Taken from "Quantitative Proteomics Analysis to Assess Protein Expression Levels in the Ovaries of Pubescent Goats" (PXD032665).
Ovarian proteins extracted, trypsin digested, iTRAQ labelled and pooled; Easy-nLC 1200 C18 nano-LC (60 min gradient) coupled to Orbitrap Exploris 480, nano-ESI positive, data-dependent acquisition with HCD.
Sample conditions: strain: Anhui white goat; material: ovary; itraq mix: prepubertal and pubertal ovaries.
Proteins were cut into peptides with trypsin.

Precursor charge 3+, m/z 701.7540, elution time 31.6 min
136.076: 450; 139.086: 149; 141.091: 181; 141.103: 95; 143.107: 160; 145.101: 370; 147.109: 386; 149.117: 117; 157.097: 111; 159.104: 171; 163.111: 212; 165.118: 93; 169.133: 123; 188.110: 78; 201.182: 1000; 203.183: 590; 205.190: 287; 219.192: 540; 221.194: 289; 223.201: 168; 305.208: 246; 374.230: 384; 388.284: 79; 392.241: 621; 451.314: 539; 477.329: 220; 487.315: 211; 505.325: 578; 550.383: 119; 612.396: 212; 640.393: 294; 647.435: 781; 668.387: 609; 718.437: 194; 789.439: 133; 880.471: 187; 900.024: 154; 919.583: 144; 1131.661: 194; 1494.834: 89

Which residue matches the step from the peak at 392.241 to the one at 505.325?
For a gap of 113.084, the match is leucine or isoleucine (L/I), with residue mass 113.084.

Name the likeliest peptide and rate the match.
1. [iTRAQ8plex]-SLYPDGSK[iTRAQ8plex]PVK[iTRAQ8plex]: near certain

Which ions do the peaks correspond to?
647.435: y3
392.241: b1
668.387: b3
505.325: b2
451.314: y1
136.076: immonium Y
640.393: a3
305.208: intact tag
477.329: a2
612.396: y6 2+
487.315: b2-H2O
718.437: y8 2+
880.471: b5
789.439: int PDGSK[iTRAQ8plex]
550.383: y2